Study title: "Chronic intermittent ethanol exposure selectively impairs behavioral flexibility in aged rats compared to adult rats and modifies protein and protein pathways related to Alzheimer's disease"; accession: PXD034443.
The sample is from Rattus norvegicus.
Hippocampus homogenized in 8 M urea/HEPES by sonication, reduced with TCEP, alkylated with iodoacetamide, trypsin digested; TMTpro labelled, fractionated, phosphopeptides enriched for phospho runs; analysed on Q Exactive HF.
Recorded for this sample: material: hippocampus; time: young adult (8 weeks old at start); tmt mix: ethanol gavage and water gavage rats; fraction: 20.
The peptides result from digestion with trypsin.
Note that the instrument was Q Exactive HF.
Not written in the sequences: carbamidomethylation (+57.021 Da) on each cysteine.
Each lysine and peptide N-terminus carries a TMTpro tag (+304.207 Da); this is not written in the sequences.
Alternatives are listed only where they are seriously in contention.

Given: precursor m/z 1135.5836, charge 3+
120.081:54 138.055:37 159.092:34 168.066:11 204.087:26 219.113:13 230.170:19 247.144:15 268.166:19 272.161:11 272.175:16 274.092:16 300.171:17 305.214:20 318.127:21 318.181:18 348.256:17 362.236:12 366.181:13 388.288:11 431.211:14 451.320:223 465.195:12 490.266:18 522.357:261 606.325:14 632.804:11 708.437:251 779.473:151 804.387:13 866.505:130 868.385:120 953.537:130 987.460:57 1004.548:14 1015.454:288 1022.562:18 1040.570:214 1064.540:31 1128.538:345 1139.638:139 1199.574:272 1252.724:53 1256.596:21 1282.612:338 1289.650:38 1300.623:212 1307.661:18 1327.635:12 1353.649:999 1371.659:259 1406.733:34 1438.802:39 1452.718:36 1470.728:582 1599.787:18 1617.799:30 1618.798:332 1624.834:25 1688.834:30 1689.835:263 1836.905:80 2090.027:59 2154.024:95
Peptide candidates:
1. GPM[Oxidation]M[Oxidation]DFLATAVFAFMWLVSSSAWAK - 99%
Formula: C147[13C]14H240N30[15N]4O40S3
Share of listed intensity explained: 84%
Backbone bonds with an ion: 21 of 24
Protein match: Synaptophysin (Syp, P07825)
Residues the ladder does not order: P2-M3, M4-D5, F14-M15
Peak identities:
120.081  immonium F
159.092  immonium W
219.113  internal-FA
247.144  internal-VF
272.161  internal-TAV
272.175  internal-WL-CO
300.171  internal-WL
305.214  intact tag
318.127  internal-MW
318.181  internal-AVF
362.236  b1
366.181  internal-FAF
431.211  internal-MWL
451.320  y1
465.195  internal-FMW
522.357  y2
606.325  b3
708.437  y3
779.473  y4
804.387  b5-CH4SO
866.505  y5
868.385  b5
953.537  y6
987.460  a6
1015.454  b6
1022.562  y7-H2O
1040.570  y7
1064.540  b7-CH4SO
1128.538  b7
1139.638  y8
1199.574  b8
1252.724  y9
1282.612  b9-H2O
1300.623  b9
1307.661  b10-CH4SO
1353.649  b10-H2O
1371.659  b10
1406.733  b11-CH4SO
1438.802  y10
1452.718  b11-H2O
1470.728  b11
1599.787  b12-H2O
1617.799  b12
1624.834  b13-CH4SO
1688.834  b13